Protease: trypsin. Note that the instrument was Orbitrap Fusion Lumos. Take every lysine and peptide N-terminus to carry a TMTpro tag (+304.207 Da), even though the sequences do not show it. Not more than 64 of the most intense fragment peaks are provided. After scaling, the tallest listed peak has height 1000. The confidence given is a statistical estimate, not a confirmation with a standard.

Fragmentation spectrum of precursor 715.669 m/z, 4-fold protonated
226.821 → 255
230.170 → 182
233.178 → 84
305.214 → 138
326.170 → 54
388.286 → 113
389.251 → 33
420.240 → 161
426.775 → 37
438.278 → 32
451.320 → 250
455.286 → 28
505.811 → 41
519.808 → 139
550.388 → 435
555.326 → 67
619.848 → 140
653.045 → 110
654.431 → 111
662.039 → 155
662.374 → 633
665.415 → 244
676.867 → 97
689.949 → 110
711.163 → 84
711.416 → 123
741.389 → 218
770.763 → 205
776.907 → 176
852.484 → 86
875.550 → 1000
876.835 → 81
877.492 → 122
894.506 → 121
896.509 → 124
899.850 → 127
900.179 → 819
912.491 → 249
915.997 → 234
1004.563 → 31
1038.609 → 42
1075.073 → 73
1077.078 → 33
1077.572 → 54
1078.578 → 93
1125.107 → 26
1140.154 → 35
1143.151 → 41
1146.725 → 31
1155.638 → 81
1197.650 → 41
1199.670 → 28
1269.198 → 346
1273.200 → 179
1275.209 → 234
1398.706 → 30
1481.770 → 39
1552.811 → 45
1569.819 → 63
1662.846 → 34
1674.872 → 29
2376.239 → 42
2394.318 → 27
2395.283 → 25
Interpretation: DKGEAENEAKPIDVK
Conf.: high, 99%
Other possibilities: -
Modified residues: only the fixed ones
Elemental formula: C101[13C]28H215N23[15N]8O39
Calculated mass: 2858.6496 Da
Explained intensity: 52%
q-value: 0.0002
Precursor neutral mass: 2858.647 Da
Stretches of unproven order: P11-I12
What each peak is:
226.821 → 255 "unknown"
230.170 → 182 "unknown"
233.178 → 84 "unknown"
305.214 → 138 "cleaved tag"
326.170 → 54 "internal PID"
388.286 → 113 "unknown"
389.251 → 33 "unknown"
420.240 → 161 "b1"
426.775 → 37 "b2^2"
438.278 → 32 "y5^2"
451.320 → 250 "y1"
455.286 → 28 "b3^2"
505.811 → 41 "unknown"
519.808 → 139 "b4^2"
550.388 → 435 "y2"
555.326 → 67 "b5^2"
619.848 → 140 "b6^2"
653.045 → 110 "unknown"
654.431 → 111 "y6^2"
662.039 → 155 "unknown"
662.374 → 633 "b10^3"
665.415 → 244 "y3"
676.867 → 97 "b7^2"
689.949 → 110 "y7^2"
711.163 → 84 "precursor-H2O^4"
711.416 → 123 "precursor-NH3^4"
741.389 → 218 "b8^2"
770.763 → 205 "b13^3"
776.907 → 176 "b9^2"
852.484 → 86 "unknown"
875.550 → 1000 "y5"
876.835 → 81 "unknown"
877.492 → 122 "unknown"
894.506 → 121 "unknown"
896.509 → 124 "unknown"
899.850 → 127 "unknown"
900.179 → 819 "unknown"
912.491 → 249 "unknown"
915.997 → 234 "unknown"
1004.563 → 31 "y13^2"
1038.609 → 42 "b4"
1075.073 → 73 "unknown"
1077.078 → 33 "unknown"
1077.572 → 54 "unknown"
1078.578 → 93 "unknown"
1125.107 → 26 "unknown"
1140.154 → 35 "unknown"
1143.151 → 41 "unknown"
1146.725 → 31 "unknown"
1155.638 → 81 "b13^2"
1197.650 → 41 "unknown"
1199.670 → 28 "unknown"
1269.198 → 346 "unknown"
1273.200 → 179 "unknown"
1275.209 → 234 "unknown"
1398.706 → 30 "unknown"
1481.770 → 39 "b8"
1552.811 → 45 "b9"
1569.819 → 63 "unknown"
1662.846 → 34 "unknown"
1674.872 → 29 "unknown"
2376.239 → 42 "unknown"
2394.318 → 27 "unknown"
2395.283 → 25 "unknown"